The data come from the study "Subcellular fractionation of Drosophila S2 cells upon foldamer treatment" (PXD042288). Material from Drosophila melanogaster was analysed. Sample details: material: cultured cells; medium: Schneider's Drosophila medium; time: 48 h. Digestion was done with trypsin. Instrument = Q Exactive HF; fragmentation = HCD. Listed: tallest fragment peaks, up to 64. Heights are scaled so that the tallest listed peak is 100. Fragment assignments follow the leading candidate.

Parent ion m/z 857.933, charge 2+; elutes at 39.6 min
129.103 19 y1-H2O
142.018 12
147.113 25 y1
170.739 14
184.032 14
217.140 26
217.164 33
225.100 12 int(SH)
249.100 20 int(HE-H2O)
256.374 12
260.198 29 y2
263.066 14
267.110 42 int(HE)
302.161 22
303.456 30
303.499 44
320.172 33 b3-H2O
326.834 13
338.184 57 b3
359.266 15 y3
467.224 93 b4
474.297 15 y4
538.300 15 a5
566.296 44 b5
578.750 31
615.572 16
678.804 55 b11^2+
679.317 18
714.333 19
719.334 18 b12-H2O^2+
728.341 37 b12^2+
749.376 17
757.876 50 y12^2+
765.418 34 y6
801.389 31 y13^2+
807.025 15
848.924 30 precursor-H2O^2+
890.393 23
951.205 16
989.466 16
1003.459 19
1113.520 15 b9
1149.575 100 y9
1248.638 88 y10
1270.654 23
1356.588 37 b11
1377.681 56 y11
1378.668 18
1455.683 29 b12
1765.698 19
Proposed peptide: LSHEVGW[Trp->Kynurenin]HYQDVIK
Assignment confidence: high, 85%
Alternative assignments: something unlisted (very low, 15%)
Modifications: oxidation to kynurenine on W7
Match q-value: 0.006
Protein match: Large ribosomal subunit protein uL13 (RpL13A, Q9VNE9)
Organism: Drosophila melanogaster
Measured neutral mass: 1713.851 Da